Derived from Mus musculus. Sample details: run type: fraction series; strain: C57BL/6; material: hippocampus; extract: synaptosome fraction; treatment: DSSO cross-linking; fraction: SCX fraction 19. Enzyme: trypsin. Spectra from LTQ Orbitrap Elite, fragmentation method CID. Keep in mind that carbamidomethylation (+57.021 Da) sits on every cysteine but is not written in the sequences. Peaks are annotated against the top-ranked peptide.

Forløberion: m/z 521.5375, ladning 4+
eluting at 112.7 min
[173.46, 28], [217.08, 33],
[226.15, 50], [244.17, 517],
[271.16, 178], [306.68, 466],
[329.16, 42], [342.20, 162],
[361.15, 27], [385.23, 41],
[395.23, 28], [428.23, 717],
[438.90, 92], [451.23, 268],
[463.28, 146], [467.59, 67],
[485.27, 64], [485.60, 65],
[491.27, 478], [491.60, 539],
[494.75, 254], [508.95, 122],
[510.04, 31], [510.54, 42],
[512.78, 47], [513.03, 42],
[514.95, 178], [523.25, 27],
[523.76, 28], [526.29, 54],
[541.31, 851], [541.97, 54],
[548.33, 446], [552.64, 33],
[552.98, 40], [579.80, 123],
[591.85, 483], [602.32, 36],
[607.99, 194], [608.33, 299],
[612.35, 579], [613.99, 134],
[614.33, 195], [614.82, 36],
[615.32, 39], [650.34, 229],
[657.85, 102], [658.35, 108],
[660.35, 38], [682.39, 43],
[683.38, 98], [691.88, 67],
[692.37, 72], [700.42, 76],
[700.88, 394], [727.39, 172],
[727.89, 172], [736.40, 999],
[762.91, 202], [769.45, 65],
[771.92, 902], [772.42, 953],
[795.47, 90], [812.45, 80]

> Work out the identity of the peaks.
{"217.08": "int TD", "226.15": "y2-H2O", "244.17": "y2", "271.16": "b5^2", "306.68": "b6^2", "329.16": "b3", "342.20": "b7^2", "361.15": "int AAW[+31.9898]", "385.23": "y7^2", "428.23": "b4", "438.90": "b12^3", "451.23": "b8^2", "463.28": "y8^2", "467.59": "y12^3", "491.27": "y13^3", "491.60": "y13^3+i", "494.75": "b9^2", "508.95": "b14^3", "514.95": "y14^3", "523.25": "b10^2", "523.76": "b10^2+i", "526.29": "int PLVTD", "541.31": "b5", "541.97": "b15^3", "548.33": "y10^2", "552.64": "y15^3", "552.98": "y15^3+i", "579.80": "b11^2", "591.85": "y11^2", "612.35": "b6", "613.99": "b17^3", "614.33": "b17^3+i", "657.85": "b12^2", "658.35": "b12^2+i", "683.38": "b7", "691.88": "y12-H2O^2", "692.37": "y12-H2O^2+i", "700.88": "y12^2", "727.39": "y13-H2O^2", "727.89": "y13-H2O^2+i", "736.40": "y13^2", "762.91": "b14^2", "769.45": "y7", "771.92": "y14^2", "772.42": "y14^2+i", "812.45": "b15^2"}

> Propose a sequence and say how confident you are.
1. RGDVLAAW[+31.9898]SGIRPLVTDPK [90%]